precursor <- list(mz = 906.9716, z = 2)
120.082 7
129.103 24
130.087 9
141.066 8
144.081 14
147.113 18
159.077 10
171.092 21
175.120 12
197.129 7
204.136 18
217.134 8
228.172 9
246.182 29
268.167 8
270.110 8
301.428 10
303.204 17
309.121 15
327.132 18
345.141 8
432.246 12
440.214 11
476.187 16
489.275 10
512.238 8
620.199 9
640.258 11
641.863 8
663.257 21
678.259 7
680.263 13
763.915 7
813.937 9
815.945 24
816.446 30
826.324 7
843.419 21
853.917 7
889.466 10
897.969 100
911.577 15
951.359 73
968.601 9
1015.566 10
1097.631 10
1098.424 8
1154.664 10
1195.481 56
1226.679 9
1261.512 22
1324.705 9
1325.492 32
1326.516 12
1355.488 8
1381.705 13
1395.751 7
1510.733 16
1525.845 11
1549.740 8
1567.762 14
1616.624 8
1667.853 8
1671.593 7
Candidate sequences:
1. E(+57.02)TGLEEADRPLLGEVK: possible, 60%
2. (+57.02)-ETGLEEADRPLLGEVK: unlikely, 30%
The site of the modification is ambiguous.
Protein's organism: Danio rerio | Neutral mass: 1811.929 Da
Marked peaks for the leading candidate: 147.113 y1, 246.182 y2, 432.246 y4, 911.577 y8, 1097.631 y10, 1226.679 y11, 1525.845 y14, 813.937 y15++, 345.141 b3, 1381.705 b12, 1567.762 b14, 129.103 y1-H2O, 130.087 y1-NH3, 228.172 y2-H2O, 270.110 b2-H2O, 327.132 b3-H2O, 440.214 b4-H2O, 1549.740 b14-H2O, 159.077 a1, 897.969 precursor-H2O++

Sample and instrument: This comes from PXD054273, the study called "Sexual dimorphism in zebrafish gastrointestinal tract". The sample analysed here came from Danio rerio. The sample: material: gastrointestinal tract. Proteolytic enzyme: trypsin. MS2 spectra: HCD, acquired on Q Exactive HF.